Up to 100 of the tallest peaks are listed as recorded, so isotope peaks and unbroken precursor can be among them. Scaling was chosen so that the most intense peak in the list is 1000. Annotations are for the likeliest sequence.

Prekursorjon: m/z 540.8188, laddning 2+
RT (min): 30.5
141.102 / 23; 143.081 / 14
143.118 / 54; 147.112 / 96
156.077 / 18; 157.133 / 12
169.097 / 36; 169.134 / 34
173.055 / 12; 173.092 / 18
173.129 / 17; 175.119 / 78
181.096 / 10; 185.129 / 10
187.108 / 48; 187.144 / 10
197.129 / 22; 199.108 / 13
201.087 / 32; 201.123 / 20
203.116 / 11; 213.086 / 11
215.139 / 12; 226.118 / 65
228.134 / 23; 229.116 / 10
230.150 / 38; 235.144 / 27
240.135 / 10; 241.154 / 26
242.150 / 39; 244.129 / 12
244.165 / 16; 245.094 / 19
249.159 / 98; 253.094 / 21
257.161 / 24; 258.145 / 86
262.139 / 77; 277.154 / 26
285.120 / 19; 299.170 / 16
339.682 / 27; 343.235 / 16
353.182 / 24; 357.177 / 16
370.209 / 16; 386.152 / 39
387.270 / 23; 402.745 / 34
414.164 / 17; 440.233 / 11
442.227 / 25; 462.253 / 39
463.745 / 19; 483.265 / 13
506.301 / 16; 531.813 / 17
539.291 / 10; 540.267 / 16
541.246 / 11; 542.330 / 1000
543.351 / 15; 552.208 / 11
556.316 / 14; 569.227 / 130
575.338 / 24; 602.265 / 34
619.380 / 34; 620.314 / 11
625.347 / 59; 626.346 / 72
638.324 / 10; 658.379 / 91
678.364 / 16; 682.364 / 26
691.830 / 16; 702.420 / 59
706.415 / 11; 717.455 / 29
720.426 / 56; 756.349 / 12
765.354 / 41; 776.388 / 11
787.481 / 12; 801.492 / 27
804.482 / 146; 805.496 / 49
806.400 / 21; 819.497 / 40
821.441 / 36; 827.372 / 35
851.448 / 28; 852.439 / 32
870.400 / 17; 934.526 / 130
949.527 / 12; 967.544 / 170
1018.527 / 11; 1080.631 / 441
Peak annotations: 147.112: y1 +K | 462.253: y4 +SEV | 575.338: y5 +L | 804.482: y7 +KT | 402.745: y7^2+ | 967.544: y8 +Y | 277.154: b2 +LY | 506.301: b4 +KT | 619.380: b5 +L | 706.415: b6 +S | 934.526: b8 +EV | 658.379: y6-H2O | 949.527: y8-H2O | 249.159: a2 | 531.813: prec-H2O^2+ | 1080.631: prec | 343.235: internal KTL
Ranking:
1. LYKTLSEVK | 0.98
Formula: C50H85N11O15
Share of listed intensity explained: 30%
Bonds covered: 6 of 8
Source protein: Utrophin (UTRN, P46939)
Protein positions: 1481-1489
Organism: Homo sapiens
Observed mass: 1079.623 Da
Stretches of unproven order: K3-T4, E7-V8

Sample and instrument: The sample was obtained from Homo sapiens. Experimental condition: material: kidney allograft glomeruli (laser-microdissected, FFPE). The digesting enzyme was trypsin. Tandem mass spectra were obtained on Q Exactive.